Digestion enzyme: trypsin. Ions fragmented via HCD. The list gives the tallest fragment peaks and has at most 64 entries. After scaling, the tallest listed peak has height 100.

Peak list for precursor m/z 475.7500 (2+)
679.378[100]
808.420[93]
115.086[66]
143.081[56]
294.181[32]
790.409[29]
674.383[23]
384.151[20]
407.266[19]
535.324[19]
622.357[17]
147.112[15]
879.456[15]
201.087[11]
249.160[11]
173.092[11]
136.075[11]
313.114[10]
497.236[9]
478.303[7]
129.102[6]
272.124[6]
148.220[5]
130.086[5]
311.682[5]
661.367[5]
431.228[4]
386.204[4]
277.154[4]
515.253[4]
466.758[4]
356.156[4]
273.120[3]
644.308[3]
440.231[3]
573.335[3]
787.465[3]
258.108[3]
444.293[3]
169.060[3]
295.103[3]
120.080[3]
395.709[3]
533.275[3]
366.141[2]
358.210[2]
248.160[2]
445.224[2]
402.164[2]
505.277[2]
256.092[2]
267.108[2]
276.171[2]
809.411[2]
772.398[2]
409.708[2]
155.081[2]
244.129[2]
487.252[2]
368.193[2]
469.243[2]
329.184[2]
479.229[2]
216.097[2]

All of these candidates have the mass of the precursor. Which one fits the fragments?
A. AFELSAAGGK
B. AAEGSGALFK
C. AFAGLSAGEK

Answer: B

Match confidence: 99%
Peak labels: 115.086 a2; 120.080 imm F; 129.102 y1-H2O; 130.086 y1-NH3; 143.081 b2; 147.112 y1; 173.092 internal-AE-CO; 201.087 internal-AE; 216.097 internal-SGA; 244.129 a3; 258.108 internal-AEG; 272.124 b3; 273.120 internal-GSGA; 276.171 y2-H2O; 277.154 y2-NH3; 294.181 y2; 311.682 y6++; 329.184 internal-SGAL; 395.709 y8-H2O++; 407.266 y3; 431.228 y9-H2O++; 440.231 y9++; 478.303 y4; 535.324 y5; 622.357 y6; 661.367 y7-H2O; 679.378 y7; 790.409 y8-H2O; 808.420 y8; 879.456 y9